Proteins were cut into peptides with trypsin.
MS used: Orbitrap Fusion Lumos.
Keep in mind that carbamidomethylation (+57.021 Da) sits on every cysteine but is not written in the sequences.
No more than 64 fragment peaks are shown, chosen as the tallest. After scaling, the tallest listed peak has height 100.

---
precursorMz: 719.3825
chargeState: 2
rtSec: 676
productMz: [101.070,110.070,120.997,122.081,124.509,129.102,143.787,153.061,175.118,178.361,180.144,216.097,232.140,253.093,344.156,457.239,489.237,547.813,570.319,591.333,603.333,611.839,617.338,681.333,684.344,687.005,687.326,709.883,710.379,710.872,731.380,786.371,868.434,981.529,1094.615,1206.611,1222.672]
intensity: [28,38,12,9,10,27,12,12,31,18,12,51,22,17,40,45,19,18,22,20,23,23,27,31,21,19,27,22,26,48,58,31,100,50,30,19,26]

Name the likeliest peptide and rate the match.
SQQLLHNKQEGR [secure, 99%]

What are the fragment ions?
imm(Q)	101.070
imm(H)	110.070
y(1)	175.118
b(2)	216.097
y(2)	232.140
b(3)	344.156
b(4)	457.239
y(4)	489.237
y(9)++	547.813
b(5)	570.319
y(10)-NH3++	603.333
y(10)++	611.839
y(5)	617.338
prec-H2O++	710.379
prec-NH3++	710.872
y(6)	731.380
y(7)	868.434
y(8)	981.529
y(9)	1094.615
b(10)	1206.611
y(10)	1222.672

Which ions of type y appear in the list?
y1, y2, y4, y5, y6, y7, y8, y9 and y10.

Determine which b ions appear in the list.
b2, b3, b4, b5 and b10.

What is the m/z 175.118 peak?
m/z 175.118 represents y(1), namely the last residue (R), charge 1+.

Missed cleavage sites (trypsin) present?
1, located after K8.